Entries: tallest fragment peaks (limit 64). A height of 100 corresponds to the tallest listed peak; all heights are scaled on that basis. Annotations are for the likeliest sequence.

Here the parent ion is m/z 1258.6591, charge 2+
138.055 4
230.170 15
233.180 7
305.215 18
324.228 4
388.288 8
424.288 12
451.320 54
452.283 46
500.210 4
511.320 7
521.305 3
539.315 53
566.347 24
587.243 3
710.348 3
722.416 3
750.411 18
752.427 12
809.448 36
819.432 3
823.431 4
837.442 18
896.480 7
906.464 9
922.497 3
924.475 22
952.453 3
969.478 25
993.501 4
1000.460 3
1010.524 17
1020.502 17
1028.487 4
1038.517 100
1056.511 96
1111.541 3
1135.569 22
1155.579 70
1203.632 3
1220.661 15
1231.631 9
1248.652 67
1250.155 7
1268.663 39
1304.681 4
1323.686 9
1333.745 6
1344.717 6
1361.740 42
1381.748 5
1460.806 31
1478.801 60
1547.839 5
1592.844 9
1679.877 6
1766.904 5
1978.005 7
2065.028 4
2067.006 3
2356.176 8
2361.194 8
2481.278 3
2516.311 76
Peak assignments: [(1038.517, "b7"), (1056.511, "y6"), (2516.311, "p"), (1155.579, "y7"), (1248.652, "b9"), (1478.801, "y10"), (451.320, "y1"), (539.315, "b2"), (452.283, "b1"), (1361.740, "b10"), (1268.663, "y8"), (809.448, "y4"), (1460.806, "b11"), (969.478, "y5"), (566.347, "y2"), (924.475, "b6"), (1135.569, "b8"), (750.411, "b4"), (305.215, "tag ion"), (837.442, "b5"), (1020.502, "b7-H2O"), (1010.524, "a7"), (1220.661, "a9"), (752.427, "y3"), (424.288, "a1"), (1231.631, "b9-NH3"), (1592.844, "y11"), (906.464, "b6-H2O"), (1978.005, "y15"), (511.320, "a2"), (1250.155, "p-NH3^2"), (896.480, "a6"), (1333.745, "a10"), (1344.717, "b10-NH3"), (1679.877, "y12"), (1547.839, "b12"), (1381.748, "y9"), (1766.904, "y13"), (500.210, "PNSSN internal"), (324.228, "PII internal"), (2065.028, "y16"), (521.305, "b2-H2O"), (819.432, "b5-H2O"), (722.416, "a4"), (952.453, "y5-NH3")]
Peptide call: [+304.2071]-FSPNSSNPIIVSC[+57.0215]GWDK[+304.2071] - very strong, 99%
Modified residues: a TMTpro tag on the N-terminus, carbamidomethylation on C13 and a TMTpro tag on K17
Intensity explained: 92%
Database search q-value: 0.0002
Measured neutral mass: 2515.304 Da

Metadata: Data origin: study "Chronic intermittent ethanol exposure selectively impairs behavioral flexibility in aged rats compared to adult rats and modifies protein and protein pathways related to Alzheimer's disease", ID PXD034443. Organism: Rattus norvegicus. Sample conditions: material: hippocampus; time: young adult (8 weeks old at start); tmt mix: ethanol gavage and water gavage rats; fraction: 11. The protein sample was treated with trypsin for digestion. Spectra were acquired on Q Exactive HF.